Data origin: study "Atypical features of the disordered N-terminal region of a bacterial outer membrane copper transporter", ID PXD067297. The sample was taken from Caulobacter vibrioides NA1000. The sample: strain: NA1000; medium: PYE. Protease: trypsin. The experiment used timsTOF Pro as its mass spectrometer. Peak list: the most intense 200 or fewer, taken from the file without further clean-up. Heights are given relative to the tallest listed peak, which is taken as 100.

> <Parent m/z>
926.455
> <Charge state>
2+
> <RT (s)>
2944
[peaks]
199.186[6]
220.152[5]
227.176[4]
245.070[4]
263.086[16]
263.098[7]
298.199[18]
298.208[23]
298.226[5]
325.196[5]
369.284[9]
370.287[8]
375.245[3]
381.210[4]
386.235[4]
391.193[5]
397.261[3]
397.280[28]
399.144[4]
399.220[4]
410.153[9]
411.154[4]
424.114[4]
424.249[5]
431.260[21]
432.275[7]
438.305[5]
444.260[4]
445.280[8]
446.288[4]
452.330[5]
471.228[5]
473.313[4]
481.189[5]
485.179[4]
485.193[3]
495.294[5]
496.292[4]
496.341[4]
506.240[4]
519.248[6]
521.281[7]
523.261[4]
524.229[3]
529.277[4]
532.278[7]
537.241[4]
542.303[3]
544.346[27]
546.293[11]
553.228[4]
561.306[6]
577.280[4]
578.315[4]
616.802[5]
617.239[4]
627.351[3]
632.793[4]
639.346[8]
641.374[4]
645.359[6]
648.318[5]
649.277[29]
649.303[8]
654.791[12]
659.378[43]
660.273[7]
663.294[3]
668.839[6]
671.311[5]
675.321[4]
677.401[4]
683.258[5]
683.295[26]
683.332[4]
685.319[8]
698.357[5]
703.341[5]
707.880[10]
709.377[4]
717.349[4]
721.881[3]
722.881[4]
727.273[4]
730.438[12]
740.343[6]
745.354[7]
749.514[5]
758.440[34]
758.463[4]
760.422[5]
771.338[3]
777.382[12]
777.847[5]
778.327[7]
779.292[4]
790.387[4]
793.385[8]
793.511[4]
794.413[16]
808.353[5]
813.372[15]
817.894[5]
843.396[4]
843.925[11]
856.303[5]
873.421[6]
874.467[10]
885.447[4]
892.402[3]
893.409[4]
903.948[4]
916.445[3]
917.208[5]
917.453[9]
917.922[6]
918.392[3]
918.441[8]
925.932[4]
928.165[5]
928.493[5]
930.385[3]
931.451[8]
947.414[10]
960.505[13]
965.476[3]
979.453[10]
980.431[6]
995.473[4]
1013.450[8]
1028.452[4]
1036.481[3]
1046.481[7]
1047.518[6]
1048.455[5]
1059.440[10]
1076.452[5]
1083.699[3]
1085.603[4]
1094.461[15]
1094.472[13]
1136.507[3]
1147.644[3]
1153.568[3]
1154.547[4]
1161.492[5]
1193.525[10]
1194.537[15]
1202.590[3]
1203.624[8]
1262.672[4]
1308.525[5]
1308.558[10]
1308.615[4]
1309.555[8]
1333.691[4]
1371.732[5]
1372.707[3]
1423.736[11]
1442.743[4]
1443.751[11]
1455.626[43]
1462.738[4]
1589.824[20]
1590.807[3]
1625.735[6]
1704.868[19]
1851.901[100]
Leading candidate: LIAVFDVDSDKPAAFDE (99%)
Theoretical neutral mass: 1850.8938 Da; Explained intensity: 44%; Bond coverage: 14 of 16; Organism: Caulobacter vibrioides; Peptide ends: one end was not made by the enzyme
Annotation: b_2 at 227.18; y_2 at 263.09; b_3 at 298.21; a_4 at 369.28; b_4 at 397.28; y_3 at 410.15; y_3 iso1 at 411.15; y_4 at 481.19; b_5 at 544.35; b_6-H2O at 641.37; y_6 at 649.28; y_12++ at 654.79; b_6 at 659.38; b_14++ at 721.88; b_7 at 758.44; y_7 at 777.38; y_14++ at 777.85; y_15++ at 813.37; b_16-H2O++ at 843.93; y_8 at 892.40; precursor-H2O++ at 917.45; precursor-NH3++ at 917.92; b_9 at 960.51; y_9 at 979.45; y_10-H2O at 1076.45; y_10 at 1094.46; y_11 at 1193.53; b_11 at 1203.62; y_12 at 1308.56; y_12 iso1 at 1309.56; b_13 at 1371.73; b_14 at 1442.74; y_13 at 1455.63; b_15 at 1589.82; y_15 at 1625.74; b_16 at 1704.87; precursor at 1851.90